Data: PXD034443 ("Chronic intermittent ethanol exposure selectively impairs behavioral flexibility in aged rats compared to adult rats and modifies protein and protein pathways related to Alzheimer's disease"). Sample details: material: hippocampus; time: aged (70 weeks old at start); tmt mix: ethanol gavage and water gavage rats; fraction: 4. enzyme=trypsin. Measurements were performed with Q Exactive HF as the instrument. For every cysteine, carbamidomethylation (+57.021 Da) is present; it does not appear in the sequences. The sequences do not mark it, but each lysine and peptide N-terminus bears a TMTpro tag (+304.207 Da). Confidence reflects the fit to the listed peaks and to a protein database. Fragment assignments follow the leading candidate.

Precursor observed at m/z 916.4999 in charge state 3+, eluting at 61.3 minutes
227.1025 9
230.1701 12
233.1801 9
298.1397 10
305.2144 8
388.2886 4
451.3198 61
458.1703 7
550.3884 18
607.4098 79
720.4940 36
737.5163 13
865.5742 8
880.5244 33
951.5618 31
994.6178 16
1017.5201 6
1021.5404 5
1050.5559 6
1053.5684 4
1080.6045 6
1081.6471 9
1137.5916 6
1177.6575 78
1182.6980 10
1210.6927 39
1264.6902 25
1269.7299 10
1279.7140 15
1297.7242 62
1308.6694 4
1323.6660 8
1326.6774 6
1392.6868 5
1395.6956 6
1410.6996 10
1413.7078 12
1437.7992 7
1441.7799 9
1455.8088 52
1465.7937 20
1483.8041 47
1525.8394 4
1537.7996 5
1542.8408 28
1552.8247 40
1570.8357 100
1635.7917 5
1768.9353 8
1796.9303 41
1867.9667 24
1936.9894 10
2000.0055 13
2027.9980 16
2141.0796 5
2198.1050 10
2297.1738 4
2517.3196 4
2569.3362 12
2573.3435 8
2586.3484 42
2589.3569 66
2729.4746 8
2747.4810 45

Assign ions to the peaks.
451.32 y1
550.39 y2
607.41 y3
720.49 y4
880.52 y5
951.56 y6
1080.60 y7
1177.66 y8
1264.69 y9
1537.80 y11
737.52 b1
865.57 b2
994.62 b3
1081.65 b4
1210.69 b5
1297.72 b6
1483.80 b7
1570.84 b8
1796.93 b10
1867.97 b11
2028.00 b12
2141.08 b13
2198.11 b14
2297.17 b15
1279.71 b6-H2O
1465.79 b7-H2O
1552.82 b8-H2O
1182.70 a5
1269.73 a6
1455.81 a7
1542.84 a8
1768.94 a10
2000.01 a12
2747.48 p
227.10 int(PE)
298.14 int(PEA)
458.17 int(PEAC)
305.21 cleaved tag

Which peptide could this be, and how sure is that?
KQESESWSPEACLGVK
Certainty: near certain

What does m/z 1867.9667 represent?
m/z 1867.9667 is b11: the first 11 residues (KQESESWSPEA), charge 1+.

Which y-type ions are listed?
y1, y2, y3, y4, y5, y6, y7, y8, y9 and y11.

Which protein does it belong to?
RAB guanine nucleotide exchange factor 1 (Rabgef1, A0A8I6ABA8), residues 417 to 432.